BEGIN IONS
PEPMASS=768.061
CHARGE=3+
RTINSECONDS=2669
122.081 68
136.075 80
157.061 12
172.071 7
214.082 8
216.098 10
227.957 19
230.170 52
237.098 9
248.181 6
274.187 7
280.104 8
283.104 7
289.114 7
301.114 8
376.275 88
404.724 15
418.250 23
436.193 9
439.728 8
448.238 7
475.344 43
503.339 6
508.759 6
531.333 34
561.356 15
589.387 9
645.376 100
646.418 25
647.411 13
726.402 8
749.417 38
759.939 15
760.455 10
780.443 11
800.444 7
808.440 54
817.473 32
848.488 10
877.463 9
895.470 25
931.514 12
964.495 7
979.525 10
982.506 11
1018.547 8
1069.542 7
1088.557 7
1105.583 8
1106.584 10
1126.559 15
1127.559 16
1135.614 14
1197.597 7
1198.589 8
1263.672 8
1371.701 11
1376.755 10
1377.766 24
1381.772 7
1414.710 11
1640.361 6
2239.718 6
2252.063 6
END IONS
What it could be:
1. [+229.1629]-STINYSSSGASSNGNGNVK[+229.1629], 99%
PTMs: a TMT 6/10/11-plex tag on the N-terminus and a TMT 6/10/11-plex tag on K19 | Theoretical neutral mass: 2301.1603 Da | Matched intensity: 62% | Bond coverage: 16 of 18 | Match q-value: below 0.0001 | Protein: Karst, isoform E (kst, A8JNJ6) | Residues: 4159-4177 | Precursor neutral mass: 2301.161 Da
Ion assignments: y1 at 376.275; y2 at 475.344; y3 at 589.387; y5 at 760.455; y6 at 817.473; y7 at 931.514; y8 at 1018.547; y9 at 1105.583; b2 at 418.250; b3 at 531.333; b4 at 645.376; b5 at 808.440; b6 at 895.470; b7 at 982.506; b8 at 1069.542; b9 at 1126.559; b10 at 1197.597; y6-NH3 at 800.444; y9-NH3 at 1088.557; b6-H2O at 877.463; b7-H2O at 964.495; a3 at 503.339; a5 at 780.443; int(NG) at 172.071; int(SGA) at 216.098; int(SSN) at 289.114; immonium Y at 136.075; tag ion at 230.170; y9 M+1 at 1106.584; b9 M+1 at 1127.559

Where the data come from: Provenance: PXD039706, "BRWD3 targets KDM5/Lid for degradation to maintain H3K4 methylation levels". The analysed material came from Drosophila melanogaster. Enzymatic digestion was performed using trypsin. The peptide ions were fragmented by HCD; the mass spectrometer was Orbitrap Fusion.